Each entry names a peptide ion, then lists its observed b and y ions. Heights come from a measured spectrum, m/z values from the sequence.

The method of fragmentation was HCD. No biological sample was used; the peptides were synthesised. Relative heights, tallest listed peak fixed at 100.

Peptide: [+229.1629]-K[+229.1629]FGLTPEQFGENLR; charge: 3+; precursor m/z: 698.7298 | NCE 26
175.1190 10 y1
288.2030 2 y2
294.2177 6 b1 2+
367.7519 6 b2 2+
368.1928 1 y6 2+
396.2626 9 b3 2+
402.2459 9 y3
452.8047 29 b4 2+
503.3285 100 b5 2+
531.2885 2 y4
545.2698 30 y9 2+
587.4281 2 b1
588.3100 10 y5
595.7936 8 y10 2+
616.3762 22 b7 2+
680.4055 21 b8 2+
735.3784 12 y6
753.9397 11 b9 2+
782.4504 4 b10 2+
791.5180 1 b3
846.9717 15 b11 2+
863.4370 12 y7
903.9932 9 b12 2+
904.6021 4 b4
960.5352 7 b13 2+
992.4796 5 y8
1005.6497 14 b5
1089.5323 40 y9
1190.5801 8 y10
1360.6855 2 y12

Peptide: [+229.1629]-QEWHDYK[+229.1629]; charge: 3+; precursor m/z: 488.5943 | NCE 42
358.2288 39 b1
376.2757 40 y1
396.2161 11 y4 2+
405.7084 6 b4 2+
463.2219 11 b5 2+
487.2714 100 b2
539.3391 56 y2
654.3660 50 y3
673.3507 23 b3
791.4249 7 y4
810.4096 1 b4
925.4365 2 b5

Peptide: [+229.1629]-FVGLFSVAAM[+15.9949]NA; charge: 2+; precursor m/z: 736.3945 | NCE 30
204.0979 30 y2
351.1333 59 y3
377.2386 14 b1
422.1704 23 y4
476.3070 26 b2
493.2075 11 y5
533.3285 15 b3
592.2759 3 y6
646.4125 58 b4
793.4810 59 b5
880.5130 99 b6
979.5814 64 b7
1050.6185 100 b8
1121.6556 56 b9
1268.6910 12 b10

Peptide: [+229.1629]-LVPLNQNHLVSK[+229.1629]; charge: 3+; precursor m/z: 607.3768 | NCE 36
343.2543 34 b1
376.2757 45 y1
406.7632 12 y5 2+
442.3227 78 b2
463.3078 69 y2
562.3762 100 y3
573.3351 35 b8 2+
584.8354 7 y8 2+
629.8771 16 b9 2+
652.4595 28 b4
675.4603 58 y4
689.9039 14 y10 2+
766.5024 20 b5
812.5192 14 y5
894.5610 21 b6
926.5621 5 y6
1008.6039 35 b7

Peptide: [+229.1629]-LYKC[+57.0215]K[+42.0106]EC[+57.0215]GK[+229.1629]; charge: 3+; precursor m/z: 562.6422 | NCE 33
297.1676 14 y3 2+
317.7099 3 b3 2+
361.6889 2 y4 2+
376.2757 32 y1
397.7253 1 b4 2+
433.2972 63 y2
446.7416 7 y5 2+
482.7780 17 b5 2+
526.7570 10 y6 2+
547.2993 17 b6 2+
593.3278 100 y3
627.3146 3 b7 2+
634.4125 27 b3
722.3704 71 y4
794.4432 8 b4
892.4760 8 y5
964.5488 5 b5
1052.5066 2 y6
1093.5913 3 b6

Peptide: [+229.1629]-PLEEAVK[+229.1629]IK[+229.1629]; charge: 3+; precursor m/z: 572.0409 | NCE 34
327.2230 4 b1
376.2757 82 y1
423.8125 39 y3 2+
440.3070 26 b2
473.3467 26 y4 2+
489.3598 49 y2
508.8653 100 y5 2+
569.3496 45 b3
573.3865 73 y6 2+
613.3815 77 b7 2+
637.9078 53 y7 2+
669.9235 36 b8 2+
694.4499 33 y8 2+
698.3922 40 b4
769.4293 23 b5
846.6177 16 y3
868.4977 13 b6
945.6861 9 y4

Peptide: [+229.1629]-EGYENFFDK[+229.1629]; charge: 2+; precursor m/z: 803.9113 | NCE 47
359.2128 100 b1
376.2757 94 y1
416.2343 93 b2
491.3027 17 y2
579.2976 56 b3
638.3711 12 y3
708.3402 58 b4
785.4395 6 y4
822.3831 48 b5
899.4824 2 y5
969.4515 5 b6
1028.5250 1 y6
1231.5469 2 b8